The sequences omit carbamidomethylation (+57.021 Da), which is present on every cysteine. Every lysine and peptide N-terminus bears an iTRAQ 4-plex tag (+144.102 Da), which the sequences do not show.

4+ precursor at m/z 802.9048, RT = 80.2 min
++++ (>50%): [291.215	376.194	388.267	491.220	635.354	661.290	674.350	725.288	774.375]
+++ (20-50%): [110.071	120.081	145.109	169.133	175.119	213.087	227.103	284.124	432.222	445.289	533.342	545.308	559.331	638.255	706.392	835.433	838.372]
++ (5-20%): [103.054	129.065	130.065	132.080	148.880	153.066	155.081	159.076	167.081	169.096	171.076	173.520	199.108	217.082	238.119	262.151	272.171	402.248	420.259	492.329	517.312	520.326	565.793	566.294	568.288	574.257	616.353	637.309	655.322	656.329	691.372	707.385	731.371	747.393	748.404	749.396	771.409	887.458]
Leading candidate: VLYDAEISQIHQSVTDTNVILSM(ox)DNSR (firm, 99%)
Molecular formula: C133[13C]3H222N37[15N]O49S; Organism: Homo sapiens; Neutral mass: 3207.590 Da; Residues the ladder does not order: V1-Y3, I7-H11, S13-I20
Annotation: 175.12 (y1), 262.15 (y2), 376.19 (y3), 491.22 (y4), 638.26 (y5), 725.29 (y6), 838.37 (y7), 520.33 (b3), 635.35 (b4), 706.39 (b5), 835.43 (b6), 707.39 (b11 2+), 771.41 (b12 2+), 574.26 (y5-CH4SO), 661.29 (y6-CH4SO), 774.38 (y7-CH4SO), 887.46 (y8-CH4SO), 492.33 (a3), 110.07 (imm. H), 145.11 (intact tag)

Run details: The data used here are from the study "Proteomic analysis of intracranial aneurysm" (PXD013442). Sample origin: Homo sapiens. Sample conditions: material: brain vessel tissue; groups in itraq mix: control and three intracranial aneurysm subgroups (pooled). The proteins had been digested by trypsin. Measured on LTQ Orbitrap (HCD).